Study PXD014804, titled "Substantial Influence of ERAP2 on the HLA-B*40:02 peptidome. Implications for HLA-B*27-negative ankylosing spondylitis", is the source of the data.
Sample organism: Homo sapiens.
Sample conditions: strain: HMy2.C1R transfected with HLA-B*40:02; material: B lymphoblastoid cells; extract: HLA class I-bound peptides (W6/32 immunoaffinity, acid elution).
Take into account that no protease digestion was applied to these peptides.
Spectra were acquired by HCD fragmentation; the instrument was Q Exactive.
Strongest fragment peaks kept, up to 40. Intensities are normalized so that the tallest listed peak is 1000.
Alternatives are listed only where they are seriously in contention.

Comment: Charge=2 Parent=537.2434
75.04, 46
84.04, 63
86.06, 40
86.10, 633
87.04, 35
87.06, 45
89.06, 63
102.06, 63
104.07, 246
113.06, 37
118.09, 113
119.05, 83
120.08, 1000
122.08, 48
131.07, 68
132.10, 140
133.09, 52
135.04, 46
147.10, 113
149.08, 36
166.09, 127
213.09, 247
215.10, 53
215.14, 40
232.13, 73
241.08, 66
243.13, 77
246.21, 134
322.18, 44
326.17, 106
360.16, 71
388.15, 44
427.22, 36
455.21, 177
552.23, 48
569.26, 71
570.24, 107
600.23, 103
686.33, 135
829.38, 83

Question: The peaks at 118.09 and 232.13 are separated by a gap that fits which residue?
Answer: The spacing of 114.04 matches asparagine (N), whose residue mass is 114.04.

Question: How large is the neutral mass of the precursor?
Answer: It is 1072.472 Da, since (m/z − 1.00728) × 2 gives that value.

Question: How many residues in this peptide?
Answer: Number of residues: 9.

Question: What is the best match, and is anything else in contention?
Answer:
1. [Gln->pyro-Glu]-QEFPDLENV, 0.99

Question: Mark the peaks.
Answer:
- 120.08: imm(F)
- 86.10: imm(L/I)
- 213.09: a2
- 455.21: int PDLE
- 686.33: y6
- 118.09: y1
- 326.17: int PDL
- 600.23: b5
- 243.13: int LE
- 232.13: y2
- 360.16: a3
- 569.26: int PDLEN
- 241.08: b2
- 84.04: a1
- 102.06: imm(E)
- 215.10: y2-NH3
- 87.06: imm(N)
- 388.15: b3
- 215.14: int LE-CO

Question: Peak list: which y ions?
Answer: y1, y2 and y6.

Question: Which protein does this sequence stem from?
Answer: Deoxyribonuclease-2-alpha (DNASE2, O00115), residues 192 to 200.